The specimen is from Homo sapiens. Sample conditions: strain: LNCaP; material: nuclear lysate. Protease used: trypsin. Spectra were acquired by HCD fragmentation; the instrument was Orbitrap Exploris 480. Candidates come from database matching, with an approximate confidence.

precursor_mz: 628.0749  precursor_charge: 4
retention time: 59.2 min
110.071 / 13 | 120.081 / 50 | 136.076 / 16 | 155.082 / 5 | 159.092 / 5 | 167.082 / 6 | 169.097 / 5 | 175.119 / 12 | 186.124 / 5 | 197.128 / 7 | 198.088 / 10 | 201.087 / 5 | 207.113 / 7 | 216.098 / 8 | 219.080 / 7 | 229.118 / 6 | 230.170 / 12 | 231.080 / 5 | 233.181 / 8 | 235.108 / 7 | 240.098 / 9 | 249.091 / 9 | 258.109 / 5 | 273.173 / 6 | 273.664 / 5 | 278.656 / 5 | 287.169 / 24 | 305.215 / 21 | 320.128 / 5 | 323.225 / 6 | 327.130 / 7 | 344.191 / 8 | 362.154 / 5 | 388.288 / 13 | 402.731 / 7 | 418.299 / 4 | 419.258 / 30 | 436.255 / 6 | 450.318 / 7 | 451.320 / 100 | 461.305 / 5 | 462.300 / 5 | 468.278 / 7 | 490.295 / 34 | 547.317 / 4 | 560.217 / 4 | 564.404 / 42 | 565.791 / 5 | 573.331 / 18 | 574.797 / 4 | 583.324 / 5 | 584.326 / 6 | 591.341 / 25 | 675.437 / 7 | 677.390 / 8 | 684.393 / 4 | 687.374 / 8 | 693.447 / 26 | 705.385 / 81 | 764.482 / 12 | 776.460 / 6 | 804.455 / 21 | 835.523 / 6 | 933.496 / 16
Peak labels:
451.320,y1
564.404,y2
693.447,y3
764.482,y4
835.523,y5
419.258,b1
490.295,b2
591.341,b3
705.385,b4
804.455,b5
933.496,b6
675.437,y3-H2O
573.331,b3-H2O
687.374,b4-H2O
462.300,a2
677.390,a4
776.460,a5
198.088,internal-TN-H2O
201.087,internal-AE
207.113,internal-SF-CO
216.098,internal-TN
219.080,internal-M(+15.99)A
229.118,internal-VE
231.080,internal-TM(+15.99)-H2O
235.108,internal-SF
240.098,internal-EQ-H2O
249.091,internal-TM(+15.99)
258.109,internal-EQ
320.128,internal-TM(+15.99)A
120.081,imm(F)
305.215,intact tag
Top hit: (+304.21)-NATNVEQSFMTM(+15.99)AAEIK(+304.21), 0.55; (+304.21)-NATNVEQSFM(+15.99)TMAAEIK(+304.21), 0.45
Protein match: Ras-related protein Rab-1A (RAB1A, P62820)